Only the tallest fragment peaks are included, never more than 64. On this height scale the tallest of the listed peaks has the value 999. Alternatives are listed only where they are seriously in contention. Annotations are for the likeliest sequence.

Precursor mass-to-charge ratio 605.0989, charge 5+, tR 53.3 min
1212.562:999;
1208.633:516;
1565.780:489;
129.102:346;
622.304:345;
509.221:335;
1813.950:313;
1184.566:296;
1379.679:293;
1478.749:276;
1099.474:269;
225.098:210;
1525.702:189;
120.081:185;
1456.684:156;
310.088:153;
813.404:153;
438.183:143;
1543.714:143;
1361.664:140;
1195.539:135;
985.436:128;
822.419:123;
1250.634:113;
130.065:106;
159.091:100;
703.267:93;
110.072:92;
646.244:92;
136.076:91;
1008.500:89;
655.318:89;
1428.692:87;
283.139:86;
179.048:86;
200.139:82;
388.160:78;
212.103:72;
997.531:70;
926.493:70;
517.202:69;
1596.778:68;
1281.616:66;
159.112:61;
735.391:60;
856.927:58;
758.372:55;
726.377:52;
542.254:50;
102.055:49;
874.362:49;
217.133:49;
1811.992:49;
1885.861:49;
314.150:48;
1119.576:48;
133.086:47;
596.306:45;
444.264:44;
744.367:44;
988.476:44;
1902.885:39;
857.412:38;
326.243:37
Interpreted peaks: 1456.684: y11, 225.098: b2, 509.221: b4, 985.436: b8, 1099.474: b9, 1212.562: b10, 1565.780: b13, 1428.692: b23^2, 1195.539: b10-NH3, 102.055: Imm-E, 110.072: Imm-H, 120.081: Imm-F
Putative IDs:
  SHHFVETFNIKPQDLHKC[+57.0215]IARC[+57.0215]HF, 85%
Modified residues: carbamidomethylation on C18 and carbamidomethylation on C22 | Theoretical neutral mass: 3020.4650 Da | Precursor error: -2.3 ppm | Cleavages seen: 7 of 23 | Protein: HAUS augmin-like complex subunit 6 (HAUS6, Q7Z4H7) | Residues: 148-171 | Species: Homo sapiens | Order not shown by the fragments: S1-H2, H3-F4, V5-F8, K11-Q13, D14-H23

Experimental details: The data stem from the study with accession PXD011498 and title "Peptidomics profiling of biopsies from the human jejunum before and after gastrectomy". Sample species: Homo sapiens. Sample conditions: material: jejunum biopsy tissue; extract: peptides, guanidine HCl homogenate, acetonitrile precipitation, HLB solid phase extraction, reduced and alkylated. No protease was used to prepare these peptides. Spectrometer: Q Exactive.